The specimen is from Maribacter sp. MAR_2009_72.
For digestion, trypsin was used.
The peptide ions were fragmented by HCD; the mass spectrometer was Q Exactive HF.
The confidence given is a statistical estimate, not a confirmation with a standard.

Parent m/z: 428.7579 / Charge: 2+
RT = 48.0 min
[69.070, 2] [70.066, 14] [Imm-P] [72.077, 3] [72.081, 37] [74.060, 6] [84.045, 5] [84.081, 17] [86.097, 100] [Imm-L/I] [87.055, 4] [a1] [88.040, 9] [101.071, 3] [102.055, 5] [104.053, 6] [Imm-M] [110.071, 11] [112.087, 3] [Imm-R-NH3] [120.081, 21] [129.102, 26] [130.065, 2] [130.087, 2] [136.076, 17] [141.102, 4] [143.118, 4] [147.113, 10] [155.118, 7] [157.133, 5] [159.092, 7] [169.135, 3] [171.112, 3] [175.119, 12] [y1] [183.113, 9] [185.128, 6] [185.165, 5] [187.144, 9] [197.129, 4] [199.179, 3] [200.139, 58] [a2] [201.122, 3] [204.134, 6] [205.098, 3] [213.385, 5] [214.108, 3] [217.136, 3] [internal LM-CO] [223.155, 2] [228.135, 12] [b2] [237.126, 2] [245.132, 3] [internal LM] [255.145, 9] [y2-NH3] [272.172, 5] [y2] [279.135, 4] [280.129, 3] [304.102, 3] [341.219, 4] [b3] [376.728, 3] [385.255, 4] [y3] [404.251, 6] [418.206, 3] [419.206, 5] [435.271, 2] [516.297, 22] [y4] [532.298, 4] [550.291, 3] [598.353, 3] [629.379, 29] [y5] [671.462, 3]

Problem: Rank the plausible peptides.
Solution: NILMLPR, very high